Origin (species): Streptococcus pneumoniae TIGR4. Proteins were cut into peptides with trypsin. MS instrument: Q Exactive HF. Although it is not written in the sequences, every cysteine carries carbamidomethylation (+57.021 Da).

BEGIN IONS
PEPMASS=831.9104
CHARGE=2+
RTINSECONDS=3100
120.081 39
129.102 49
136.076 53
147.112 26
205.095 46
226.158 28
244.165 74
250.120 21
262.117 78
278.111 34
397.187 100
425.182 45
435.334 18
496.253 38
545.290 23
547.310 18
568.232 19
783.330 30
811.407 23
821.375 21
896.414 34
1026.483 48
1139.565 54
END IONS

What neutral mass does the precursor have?
Computed: 1661.806 Da. Method: (m/z − 1.00728) × 2.

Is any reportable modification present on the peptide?
Modifications to report: none.

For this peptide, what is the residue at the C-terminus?
K = lysine.

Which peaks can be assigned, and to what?
- 147.112: y1
- 244.165: y2
- 545.290: y5
- 1026.483: y9
- 1139.565: y10
- 205.095: b2
- 262.117: b3
- 425.182: b4
- 129.102: y1-H2O
- 397.187: a4
- 278.111: internal GGY
- 120.081: imm F
- 136.076: imm Y

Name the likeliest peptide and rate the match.
FGGYVLSQHETEAPK
Probability: 0.99
Alternative assignments: n/a

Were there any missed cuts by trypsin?
None were missed.

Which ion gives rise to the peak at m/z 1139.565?
Peak m/z 1139.565 -> y10: the last 10 residues (LSQHETEAPK), charge 1+.

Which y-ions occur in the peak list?
y1, y2, y5, y9 and y10.

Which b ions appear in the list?
b2, b3 and b4.